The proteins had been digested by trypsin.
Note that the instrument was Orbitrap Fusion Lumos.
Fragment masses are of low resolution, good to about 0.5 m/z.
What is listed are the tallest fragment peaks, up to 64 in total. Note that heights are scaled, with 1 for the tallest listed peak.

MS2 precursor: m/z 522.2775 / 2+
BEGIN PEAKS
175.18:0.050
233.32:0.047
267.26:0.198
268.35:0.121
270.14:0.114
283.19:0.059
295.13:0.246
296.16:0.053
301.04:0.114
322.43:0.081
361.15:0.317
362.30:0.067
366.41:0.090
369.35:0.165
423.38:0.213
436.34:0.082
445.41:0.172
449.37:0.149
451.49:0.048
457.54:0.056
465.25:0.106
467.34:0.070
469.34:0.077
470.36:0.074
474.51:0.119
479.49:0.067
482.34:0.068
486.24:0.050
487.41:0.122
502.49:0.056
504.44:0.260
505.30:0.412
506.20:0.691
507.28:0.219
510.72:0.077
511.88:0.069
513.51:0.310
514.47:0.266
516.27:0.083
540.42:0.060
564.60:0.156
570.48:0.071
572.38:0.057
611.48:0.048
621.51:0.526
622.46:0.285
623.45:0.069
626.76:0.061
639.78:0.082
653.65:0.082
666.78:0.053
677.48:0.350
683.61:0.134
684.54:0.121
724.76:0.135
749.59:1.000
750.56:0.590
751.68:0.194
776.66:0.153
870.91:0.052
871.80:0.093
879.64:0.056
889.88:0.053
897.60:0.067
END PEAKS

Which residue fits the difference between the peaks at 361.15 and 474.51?
The difference is 113.36, which corresponds to leucine or isoleucine (L/I), residue mass 113.08.

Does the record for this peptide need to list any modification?
Nope.

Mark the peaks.
175.18 -> y1, 361.15 -> y2, 474.51 -> y3, 621.51 -> y4, 749.59 -> y5, 295.13 -> b2, 423.38 -> b3, 570.48 -> b4, 683.61 -> b5, 457.54 -> y3-17, 879.64 -> y6-17, 267.26 -> a2, 513.51 -> precursor-18^2, 362.30 -> y2 iso1, 622.46 -> y4 iso1, 750.56 -> y5 iso1

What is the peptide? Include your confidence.
FFQFLWR
Estimated confidence: 0.95

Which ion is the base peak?
Identity of m/z 749.59: y5 - the last 5 residues (QFLWR), charge 1+.

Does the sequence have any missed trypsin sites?
Missed sites: 0.

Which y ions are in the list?
y1, y2, y3, y4 and y5.